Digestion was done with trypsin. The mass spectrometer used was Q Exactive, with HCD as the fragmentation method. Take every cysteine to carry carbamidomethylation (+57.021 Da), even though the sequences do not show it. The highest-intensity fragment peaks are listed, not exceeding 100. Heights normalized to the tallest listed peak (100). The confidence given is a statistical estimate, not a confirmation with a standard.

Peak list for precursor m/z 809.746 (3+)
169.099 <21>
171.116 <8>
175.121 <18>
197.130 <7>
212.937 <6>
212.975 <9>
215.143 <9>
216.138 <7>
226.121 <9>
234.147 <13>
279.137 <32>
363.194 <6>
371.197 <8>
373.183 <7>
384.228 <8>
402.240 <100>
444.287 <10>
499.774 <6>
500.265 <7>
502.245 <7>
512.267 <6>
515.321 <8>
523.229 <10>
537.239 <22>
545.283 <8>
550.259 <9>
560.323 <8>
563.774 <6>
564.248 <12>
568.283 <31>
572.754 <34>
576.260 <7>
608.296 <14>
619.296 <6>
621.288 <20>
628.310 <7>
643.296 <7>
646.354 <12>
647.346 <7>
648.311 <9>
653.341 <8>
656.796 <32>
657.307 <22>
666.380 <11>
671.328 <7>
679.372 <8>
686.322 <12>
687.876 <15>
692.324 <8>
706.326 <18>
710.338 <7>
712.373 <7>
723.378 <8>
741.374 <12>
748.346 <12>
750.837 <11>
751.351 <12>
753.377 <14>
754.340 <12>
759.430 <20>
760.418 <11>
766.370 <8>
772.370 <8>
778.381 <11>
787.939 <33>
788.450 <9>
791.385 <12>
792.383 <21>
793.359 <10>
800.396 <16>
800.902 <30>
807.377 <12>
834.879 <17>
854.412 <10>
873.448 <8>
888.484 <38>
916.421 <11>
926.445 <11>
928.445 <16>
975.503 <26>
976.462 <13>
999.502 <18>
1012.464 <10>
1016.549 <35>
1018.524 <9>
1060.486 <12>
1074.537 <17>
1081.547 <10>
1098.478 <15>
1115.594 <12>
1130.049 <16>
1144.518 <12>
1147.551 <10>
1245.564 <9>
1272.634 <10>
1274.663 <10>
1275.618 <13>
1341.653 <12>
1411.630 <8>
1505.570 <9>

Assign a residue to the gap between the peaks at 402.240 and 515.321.
The step is 113.081; leucine or isoleucine (L/I) has residue mass 113.084 and matches it.

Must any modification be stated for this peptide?
No, nothing to report.

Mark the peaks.
b2 169.099
y2-H2O 216.138
int. APG 226.121
y2 234.147
y4-H2O 384.228
y4 402.240
y9-H2O^2+ 499.774
y9-NH3^2+ 500.265
y5 515.321
b12^2+ 564.248
b13^2+ 621.288
y6 646.354
b14^2+ 656.796
y13^2+ 679.372
b15^2+ 706.326
y7 759.430
b17^2+ 834.879
y8 888.484
b9 916.421
y9-NH3 999.502
y9 1016.549
y21^2+ 1081.547
y10 1115.594
y22^2+ 1130.049
b15 1411.630

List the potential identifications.
PAPGFHHGDGPGNAVQEIMIPASK (near certain, 99%)

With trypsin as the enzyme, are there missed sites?
None.

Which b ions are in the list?
b2, b9, b12, b13, b14, b15 and b17.

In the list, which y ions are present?
y2, y4, y5, y6, y7, y8, y9, y10, y13, y21 and y22.